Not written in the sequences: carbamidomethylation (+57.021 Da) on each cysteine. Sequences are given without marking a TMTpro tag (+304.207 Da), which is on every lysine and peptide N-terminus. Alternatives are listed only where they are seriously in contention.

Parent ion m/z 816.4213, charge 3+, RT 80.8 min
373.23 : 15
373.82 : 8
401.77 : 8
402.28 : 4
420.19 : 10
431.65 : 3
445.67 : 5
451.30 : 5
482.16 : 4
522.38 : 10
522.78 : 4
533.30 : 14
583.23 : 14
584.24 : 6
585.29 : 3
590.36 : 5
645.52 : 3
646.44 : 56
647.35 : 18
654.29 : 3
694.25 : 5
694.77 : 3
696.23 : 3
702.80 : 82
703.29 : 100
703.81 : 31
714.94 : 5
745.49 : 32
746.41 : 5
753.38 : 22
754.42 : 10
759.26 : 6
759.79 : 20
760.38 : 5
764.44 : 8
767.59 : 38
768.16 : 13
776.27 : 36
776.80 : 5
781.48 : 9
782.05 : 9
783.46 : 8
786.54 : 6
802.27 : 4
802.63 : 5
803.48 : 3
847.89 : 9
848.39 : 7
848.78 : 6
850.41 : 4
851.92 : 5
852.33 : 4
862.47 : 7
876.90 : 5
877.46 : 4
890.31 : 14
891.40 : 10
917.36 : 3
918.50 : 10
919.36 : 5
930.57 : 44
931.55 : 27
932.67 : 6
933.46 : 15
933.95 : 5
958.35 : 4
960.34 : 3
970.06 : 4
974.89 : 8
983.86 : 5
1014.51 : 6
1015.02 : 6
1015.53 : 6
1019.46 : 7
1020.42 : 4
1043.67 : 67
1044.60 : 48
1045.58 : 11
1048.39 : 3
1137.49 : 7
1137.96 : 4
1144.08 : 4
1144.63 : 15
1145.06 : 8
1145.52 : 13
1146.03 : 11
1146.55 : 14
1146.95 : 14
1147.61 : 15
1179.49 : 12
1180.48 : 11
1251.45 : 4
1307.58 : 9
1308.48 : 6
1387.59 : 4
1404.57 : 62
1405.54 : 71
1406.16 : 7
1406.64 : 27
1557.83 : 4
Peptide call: DILVGQLPGACEHGLTFCR (99%)
Formula: C100[13C]7H172N28[15N]2O31S2; Precursor error: -0.0 ppm; Bonds covered: 14 of 18; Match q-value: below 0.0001; From protein: Glutamine synthetase family protein (KY5_2596, A0A291Q867); Location: 46-64; Neutral mass: 2446.242 Da; Stretches of unproven order: G9-A10, G14-L15, F17-R19
Fragment ions: 703.29 y12++, 1043.67 b7, 1404.57 y12, 646.44 b3, 1044.60 b7 isotope, 930.57 b6, 745.49 b4, 931.55 b6 isotope, 753.38 y6, 759.79 y13++, 647.35 b3 isotope, 933.46 b15++, 373.23 b4++, 583.23 y4, 533.30 b2, 890.31 y7, 1179.49 y9, 1180.48 y9 isotope, 522.38 b7++, 754.42 y6 isotope, 420.19 b1, 891.40 y7 isotope, 847.89 b13++, 1307.58 y11, 401.77 b5++, 1019.46 y8, 584.24 y4 isotope, 1308.48 y11 isotope, 1014.51 y18++, 714.94 b11++, 851.92 y15++, 802.63 b5, 746.41 b4 isotope, 1557.83 b12, 1020.42 y8 isotope, 482.16 y3, 1387.59 y12-NH3, 654.29 y11++, 803.48 b5 isotope

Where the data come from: Species: Streptomyces formicae. Experimental condition: material: whole-cell biomass; medium: SFM agar; time: 5 days growth. Enzymatic digestion was performed using trypsin. MS/MS on Orbitrap Eclipse, fragmentation by CID. Fragments were measured at unit resolution, so match them within 0.5 m/z.